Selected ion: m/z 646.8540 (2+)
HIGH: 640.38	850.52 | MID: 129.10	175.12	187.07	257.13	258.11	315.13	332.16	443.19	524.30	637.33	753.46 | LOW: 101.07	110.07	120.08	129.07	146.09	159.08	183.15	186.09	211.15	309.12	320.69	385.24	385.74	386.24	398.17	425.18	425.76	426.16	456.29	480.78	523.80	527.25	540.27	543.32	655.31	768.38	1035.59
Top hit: GEAGQPLPSPALR
Confidence in the match: firm
Also possible: none close
Chemical formula: C56H93N17O18
Precursor error: +3.9 ppm
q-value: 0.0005
Source protein: Copper-exporting P-type ATPase (SAMN02745219_00061, A0A1M6A907)
Position in protein: 840-852
Observed mass: 1291.693 Da
Ion assignments: 101.07: Imm-Q, 129.07: AG internal, 159.08: a2, 175.12: y1, 183.15: PL-CO internal, 186.09: GQ internal, 187.07: b2, 211.15: PL internal, 257.13: AGQ internal, 258.11: b3, 315.13: b4, 320.69: y6 2+, 425.18: b5-H2O, 425.76: y8 2+, 426.16: b5-NH3, 443.19: b5, 456.29: y4, 480.78: y9-H2O 2+, 543.32: y5, 640.38: y6, 753.46: y7, 850.52: y8, 1035.59: y10

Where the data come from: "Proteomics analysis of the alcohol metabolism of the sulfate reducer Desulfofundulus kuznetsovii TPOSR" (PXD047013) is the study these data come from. Source organism: Desulfofundulus sp. TPOSR. Sample conditions: strain: TPOSR (DSM 110707); genome: GCF_011393055.1; material: cells; treatment: methanol (20 mM) as electron donor; time: mid-exponential phase. Enzymatic digestion was performed using trypsin. MS2 spectra: HCD, acquired on Orbitrap Exploris 480.